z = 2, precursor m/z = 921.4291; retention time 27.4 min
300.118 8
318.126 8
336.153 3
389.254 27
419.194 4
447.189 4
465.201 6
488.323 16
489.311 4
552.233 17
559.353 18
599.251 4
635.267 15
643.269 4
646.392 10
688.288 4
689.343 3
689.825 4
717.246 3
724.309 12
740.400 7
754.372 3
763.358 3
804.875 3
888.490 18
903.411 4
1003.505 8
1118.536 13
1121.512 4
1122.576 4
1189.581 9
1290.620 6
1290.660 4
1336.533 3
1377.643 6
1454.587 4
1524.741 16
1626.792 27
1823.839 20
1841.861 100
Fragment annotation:
389.254  y3 +TIR
488.323  y4 +V
559.353  y5 +A
646.392  y6 +S
888.490  y8 +NQ
1003.505  y9 +D
1118.536  y10 +D
1189.581  y11 +A
1290.620  y12 +T
1377.643  y13 +S
689.343  y13^2
1524.741  y14 +F
318.126  b3 +SQ(deam)T
465.201  b4 +F
552.233  b5 +S
724.309  b7 +TA
804.875  y15-NH3^2
300.118  b3-H2O
447.189  b4-H2O
635.267  b6-H2O
1336.533  b13-H2O
1841.861  parent
336.153  int. TFS
Interpretation: SQ(deam)TFSTADDNQSAVTIR
Certainty: probable, 95%
Modified residues: deamidation on Q2; Formula: C75H120N22O32; Theoretical neutral mass: 1840.8439 Da; Mass error: -0.1 ppm; Matched intensity: 76%; Organism: Caulobacter vibrioides; Order not shown by the fragments: S1-T3, N10-Q11, T15-R17

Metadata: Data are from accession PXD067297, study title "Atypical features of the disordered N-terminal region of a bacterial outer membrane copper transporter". The origin of the sample is Caulobacter vibrioides NA1000. Recorded for this sample: strain: NA1000; medium: PYE. Peptides were generated by digestion with trypsin. Instrument used: timsTOF Pro.